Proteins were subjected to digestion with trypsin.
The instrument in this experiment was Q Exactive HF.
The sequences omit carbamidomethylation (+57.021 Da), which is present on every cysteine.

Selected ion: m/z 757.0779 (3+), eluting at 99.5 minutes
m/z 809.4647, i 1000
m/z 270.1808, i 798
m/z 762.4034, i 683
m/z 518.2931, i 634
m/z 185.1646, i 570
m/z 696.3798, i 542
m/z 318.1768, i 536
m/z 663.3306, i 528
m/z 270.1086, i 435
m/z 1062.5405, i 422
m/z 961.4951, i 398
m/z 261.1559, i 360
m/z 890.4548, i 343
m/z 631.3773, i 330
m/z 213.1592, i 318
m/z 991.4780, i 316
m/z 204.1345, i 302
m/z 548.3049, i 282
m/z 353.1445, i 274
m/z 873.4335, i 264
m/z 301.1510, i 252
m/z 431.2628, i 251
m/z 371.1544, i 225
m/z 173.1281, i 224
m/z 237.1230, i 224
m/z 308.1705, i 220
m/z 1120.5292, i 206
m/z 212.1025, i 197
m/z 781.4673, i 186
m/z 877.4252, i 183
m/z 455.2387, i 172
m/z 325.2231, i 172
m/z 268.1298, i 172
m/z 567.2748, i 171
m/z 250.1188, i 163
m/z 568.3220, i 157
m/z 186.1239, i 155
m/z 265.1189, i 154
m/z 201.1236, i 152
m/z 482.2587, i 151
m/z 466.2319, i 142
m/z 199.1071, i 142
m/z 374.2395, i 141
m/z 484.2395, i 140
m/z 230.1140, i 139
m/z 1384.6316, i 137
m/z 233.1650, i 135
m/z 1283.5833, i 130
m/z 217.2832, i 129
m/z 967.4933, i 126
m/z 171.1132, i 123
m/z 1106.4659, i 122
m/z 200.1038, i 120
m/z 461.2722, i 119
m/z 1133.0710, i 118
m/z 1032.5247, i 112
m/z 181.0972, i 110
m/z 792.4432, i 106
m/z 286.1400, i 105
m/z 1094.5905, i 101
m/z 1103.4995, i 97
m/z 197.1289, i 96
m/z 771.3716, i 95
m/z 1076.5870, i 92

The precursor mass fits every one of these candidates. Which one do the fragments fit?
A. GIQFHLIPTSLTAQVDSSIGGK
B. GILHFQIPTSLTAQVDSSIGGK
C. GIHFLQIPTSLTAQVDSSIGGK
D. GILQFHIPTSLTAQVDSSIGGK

(C)
How many b and y ions does each candidate match? 14 for A, 15 for B, 17 for C and 14 for D.

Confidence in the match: firm, 99%
Marked peaks: 171.1132 b2 | 186.1239 y2-H2O | 204.1345 y2 | 261.1559 y3 | 268.1298 internal PTS-H2O | 286.1400 internal PTS | 301.1510 internal TAQ | 308.1705 b3 | 374.2395 y4 | 455.2387 b4 | 461.2722 y5 | 548.3049 y6 | 568.3220 b5 | 663.3306 y7 | 696.3798 b6 | 762.4034 y8 | 781.4673 a7 | 792.4432 b7-NH3 | 809.4647 b7 | 873.4335 y9-NH3 | 890.4548 y9 | 961.4951 y10 | 1062.5405 y11 | 1076.5870 b10-H2O | 1094.5905 b10